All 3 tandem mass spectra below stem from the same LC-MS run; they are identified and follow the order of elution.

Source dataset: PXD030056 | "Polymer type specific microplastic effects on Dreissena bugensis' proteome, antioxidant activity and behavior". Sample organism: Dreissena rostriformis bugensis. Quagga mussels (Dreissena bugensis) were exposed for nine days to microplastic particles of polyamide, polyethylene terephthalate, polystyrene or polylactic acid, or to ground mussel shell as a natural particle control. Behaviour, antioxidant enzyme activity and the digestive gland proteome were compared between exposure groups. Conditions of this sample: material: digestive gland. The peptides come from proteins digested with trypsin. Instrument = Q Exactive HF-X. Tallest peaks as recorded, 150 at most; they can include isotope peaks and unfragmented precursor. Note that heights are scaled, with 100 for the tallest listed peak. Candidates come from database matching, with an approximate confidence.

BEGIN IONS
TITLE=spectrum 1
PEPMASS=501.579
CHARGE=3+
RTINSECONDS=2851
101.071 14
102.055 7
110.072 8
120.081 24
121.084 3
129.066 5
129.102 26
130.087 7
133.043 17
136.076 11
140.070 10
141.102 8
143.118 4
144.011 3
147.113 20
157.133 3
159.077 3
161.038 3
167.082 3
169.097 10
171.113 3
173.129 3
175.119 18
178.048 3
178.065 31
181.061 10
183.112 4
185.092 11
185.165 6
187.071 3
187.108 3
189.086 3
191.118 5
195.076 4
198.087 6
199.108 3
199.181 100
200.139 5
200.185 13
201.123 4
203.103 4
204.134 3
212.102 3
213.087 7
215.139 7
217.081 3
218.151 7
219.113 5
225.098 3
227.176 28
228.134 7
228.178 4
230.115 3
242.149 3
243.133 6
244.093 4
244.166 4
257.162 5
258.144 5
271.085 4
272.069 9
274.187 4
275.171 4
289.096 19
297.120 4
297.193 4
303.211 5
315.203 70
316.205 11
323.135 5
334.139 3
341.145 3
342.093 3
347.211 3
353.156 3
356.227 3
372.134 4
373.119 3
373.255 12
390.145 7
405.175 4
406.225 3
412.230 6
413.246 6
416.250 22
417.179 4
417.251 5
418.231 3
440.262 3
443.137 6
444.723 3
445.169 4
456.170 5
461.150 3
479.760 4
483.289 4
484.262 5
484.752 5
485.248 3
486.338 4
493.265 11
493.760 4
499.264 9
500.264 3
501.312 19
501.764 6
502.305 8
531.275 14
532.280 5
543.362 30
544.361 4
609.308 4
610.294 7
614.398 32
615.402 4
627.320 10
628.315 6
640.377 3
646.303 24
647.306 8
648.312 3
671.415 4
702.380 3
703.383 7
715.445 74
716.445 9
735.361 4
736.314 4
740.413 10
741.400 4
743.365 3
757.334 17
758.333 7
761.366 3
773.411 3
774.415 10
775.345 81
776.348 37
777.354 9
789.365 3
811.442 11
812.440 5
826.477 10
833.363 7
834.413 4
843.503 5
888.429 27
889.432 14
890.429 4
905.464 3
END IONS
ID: ETQDAFALQSHQK - 90%
Chemical formula: C64H99N19O23
Share of listed intensity explained: 15%
Order not shown by the fragments: E1-A5
Interpreted peaks:
101.071 → Imm-Q
102.055 → a1
110.072 → Imm-H
120.081 → Imm-F
121.084 → Imm-F M+1
129.102 → y1-H2O
130.087 → y1-NH3
147.113 → y1
203.103 → a2
213.087 → b2-H2O
257.162 → y2-H2O
258.144 → y2-NH3
275.171 → y2
341.145 → b3-H2O
406.225 → y7++
412.230 → y3
456.170 → b4-H2O
479.760 → y8++
499.264 → y4
500.264 → y4 M+1
609.308 → y5-H2O
610.294 → y5-NH3
627.320 → y5
628.315 → y11-NH3++
740.413 → y6
811.442 → y7
812.440 → y7 M+1
Likely also present: LLEDDTPAK (2+, m/z 501.26): y2 218.151, b2 227.176, y3 315.203, y4 416.250, y5 531.275, y6 646.303, y7 775.345, y8 888.429

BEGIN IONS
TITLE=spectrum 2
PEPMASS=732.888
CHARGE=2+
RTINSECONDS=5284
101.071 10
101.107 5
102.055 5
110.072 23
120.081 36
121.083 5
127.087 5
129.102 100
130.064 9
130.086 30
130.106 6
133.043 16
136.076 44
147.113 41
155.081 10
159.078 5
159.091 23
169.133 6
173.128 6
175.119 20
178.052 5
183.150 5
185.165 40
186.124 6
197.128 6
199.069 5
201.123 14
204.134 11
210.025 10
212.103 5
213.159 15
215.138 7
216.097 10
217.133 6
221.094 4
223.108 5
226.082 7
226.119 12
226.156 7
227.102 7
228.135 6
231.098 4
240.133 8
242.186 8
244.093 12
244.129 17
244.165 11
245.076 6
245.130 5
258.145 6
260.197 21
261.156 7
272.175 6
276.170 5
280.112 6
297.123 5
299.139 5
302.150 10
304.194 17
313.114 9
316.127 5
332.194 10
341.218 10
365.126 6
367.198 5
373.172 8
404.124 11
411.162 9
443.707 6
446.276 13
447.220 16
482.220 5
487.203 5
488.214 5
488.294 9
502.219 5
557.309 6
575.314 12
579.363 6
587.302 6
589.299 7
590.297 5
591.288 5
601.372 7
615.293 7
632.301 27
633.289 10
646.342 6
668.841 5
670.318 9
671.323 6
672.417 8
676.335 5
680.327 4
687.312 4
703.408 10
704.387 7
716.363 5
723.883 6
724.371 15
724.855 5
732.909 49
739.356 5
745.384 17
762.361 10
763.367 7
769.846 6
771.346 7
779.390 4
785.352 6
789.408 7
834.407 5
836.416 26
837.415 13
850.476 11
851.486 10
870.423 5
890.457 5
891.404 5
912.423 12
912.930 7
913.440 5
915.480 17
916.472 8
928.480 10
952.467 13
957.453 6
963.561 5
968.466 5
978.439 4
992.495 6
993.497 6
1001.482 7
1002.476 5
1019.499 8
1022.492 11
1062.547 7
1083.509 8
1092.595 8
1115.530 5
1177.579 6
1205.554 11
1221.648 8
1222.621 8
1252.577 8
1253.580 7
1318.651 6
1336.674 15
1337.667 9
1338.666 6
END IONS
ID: KDEELFKEWLK - 99%
Chemical formula: C69H105N15O20
Share of listed intensity explained: 37%
Order not shown by the fragments: none
Interpreted peaks:
101.107 → a1
102.055 → Imm-E
120.081 → Imm-F
121.083 → Imm-F M+1
129.102 → y1-H2O
130.086 → y1-NH3
130.106 → y1-H2O M+1
147.113 → y1
159.091 → Imm-W
226.119 → b2-H2O
227.102 → b2-NH3
242.186 → y2-H2O
244.129 → b2
245.130 → b2 M+1
260.197 → y2
373.172 → b3
446.276 → y3
487.203 → internal DEEL
502.219 → b4
557.309 → y4-H2O
575.314 → y4
587.302 → a5
591.288 → internal FKEW
615.293 → b5
668.841 → y10++
703.408 → y5
723.883 → precursor-H2O++
724.371 → precursor-NH3++
762.361 → b6
763.367 → b6 M+1
850.476 → y6
851.486 → y6 M+1
890.457 → b7
963.561 → y7
1001.482 → b8-H2O
1002.476 → b8-H2O M+1
1019.499 → b8
1092.595 → y8
1177.579 → a9
1205.554 → b9
1221.648 → y9
1318.651 → b10
1336.674 → y10
1337.667 → y10 M+1
1338.666 → y10 M+2

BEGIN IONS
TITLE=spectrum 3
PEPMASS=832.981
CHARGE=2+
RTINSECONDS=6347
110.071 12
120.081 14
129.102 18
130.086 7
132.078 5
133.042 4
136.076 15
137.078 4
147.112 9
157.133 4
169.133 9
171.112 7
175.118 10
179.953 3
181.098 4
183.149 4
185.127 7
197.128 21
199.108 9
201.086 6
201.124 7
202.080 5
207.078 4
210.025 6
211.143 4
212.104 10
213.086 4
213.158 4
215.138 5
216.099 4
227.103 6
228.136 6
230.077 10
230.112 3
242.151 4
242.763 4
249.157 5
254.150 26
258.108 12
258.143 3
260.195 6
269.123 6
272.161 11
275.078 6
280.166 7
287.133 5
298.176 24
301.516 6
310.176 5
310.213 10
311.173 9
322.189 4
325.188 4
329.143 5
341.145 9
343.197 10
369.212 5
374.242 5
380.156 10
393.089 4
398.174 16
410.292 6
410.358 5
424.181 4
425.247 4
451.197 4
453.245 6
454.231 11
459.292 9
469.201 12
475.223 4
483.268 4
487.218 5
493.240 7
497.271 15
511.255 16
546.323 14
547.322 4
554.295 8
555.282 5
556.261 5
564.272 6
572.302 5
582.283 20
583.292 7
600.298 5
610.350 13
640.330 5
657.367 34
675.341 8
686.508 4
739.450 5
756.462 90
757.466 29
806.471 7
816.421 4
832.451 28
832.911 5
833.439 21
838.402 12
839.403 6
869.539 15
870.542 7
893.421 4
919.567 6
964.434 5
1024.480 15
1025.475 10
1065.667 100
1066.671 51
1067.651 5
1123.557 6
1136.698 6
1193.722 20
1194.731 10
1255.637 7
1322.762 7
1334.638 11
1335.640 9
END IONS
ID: GTIAEGAPVIPISAQLK - 98%
Chemical formula: C75H129N19O23
Share of listed intensity explained: 50%
Order not shown by the fragments: G1-I3, P8-V9, P11-I12, A14-Q15
Interpreted peaks:
129.102 → y1-H2O
130.086 → y1-NH3
147.112 → y1
254.150 → b3-H2O
258.108 → internal AEG
260.195 → y2
269.123 → internal SAQ-H2O
272.161 → b3
280.166 → internal PIS-H2O
287.133 → internal SAQ
298.176 → internal PIS
310.213 → internal PVI
325.188 → b4-H2O
329.143 → internal AEGA
343.197 → b4
369.212 → internal PISA
454.231 → b5-H2O
459.292 → y4
497.271 → internal PISAQ
511.255 → b6-H2O
546.323 → y5
547.322 → y5 M+1
572.302 → a7
582.283 → b7-H2O
583.292 → b7-H2O M+1
600.298 → b7
610.350 → internal PISAQL
756.462 → y7
757.466 → y7 M+1
869.539 → y8
870.542 → y8 M+1
1065.667 → y10
1066.671 → y10 M+1
1136.698 → y11
1193.722 → y12
1194.731 → y12 M+1
1322.762 → y13